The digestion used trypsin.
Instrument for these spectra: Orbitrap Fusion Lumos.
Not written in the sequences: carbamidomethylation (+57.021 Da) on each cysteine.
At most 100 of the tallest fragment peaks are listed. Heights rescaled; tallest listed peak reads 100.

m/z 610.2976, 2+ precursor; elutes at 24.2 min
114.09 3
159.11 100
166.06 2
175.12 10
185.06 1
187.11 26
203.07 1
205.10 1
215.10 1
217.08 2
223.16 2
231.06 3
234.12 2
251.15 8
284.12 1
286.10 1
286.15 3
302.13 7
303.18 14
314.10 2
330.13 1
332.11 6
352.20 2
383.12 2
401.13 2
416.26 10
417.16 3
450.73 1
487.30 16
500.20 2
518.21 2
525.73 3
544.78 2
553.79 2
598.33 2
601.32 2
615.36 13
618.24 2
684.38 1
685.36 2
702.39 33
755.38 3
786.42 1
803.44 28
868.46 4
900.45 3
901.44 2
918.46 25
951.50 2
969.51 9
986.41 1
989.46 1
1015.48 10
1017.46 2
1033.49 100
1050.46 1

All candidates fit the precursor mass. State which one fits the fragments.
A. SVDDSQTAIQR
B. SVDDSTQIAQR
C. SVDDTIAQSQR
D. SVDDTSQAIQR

D fits best.

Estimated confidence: almost certain
Annotated peaks: 159.11 [a2], 175.12 [y1], 187.11 [b2], 203.07 [int DD-CO], 215.10 [int VD], 217.08 [int DT], 231.06 [int DD], 284.12 [b3-H2O], 286.15 [y2-NH3], 302.13 [b3], 303.18 [y2], 314.10 [int DDT-H2O], 330.13 [int VDD], 332.11 [int DDT], 416.26 [y3], 417.16 [b4], 450.73 [y8-H2O²⁺], 487.30 [y4], 500.20 [b5-H2O], 518.21 [b5], 598.33 [y5-NH3], 615.36 [y5], 684.38 [y6-H2O], 685.36 [y6-NH3], 702.39 [y6], 803.44 [y7], 900.45 [y8-H2O], 901.44 [y8-NH3], 918.46 [y8], 1015.48 [y9-H2O], 1033.49 [y9]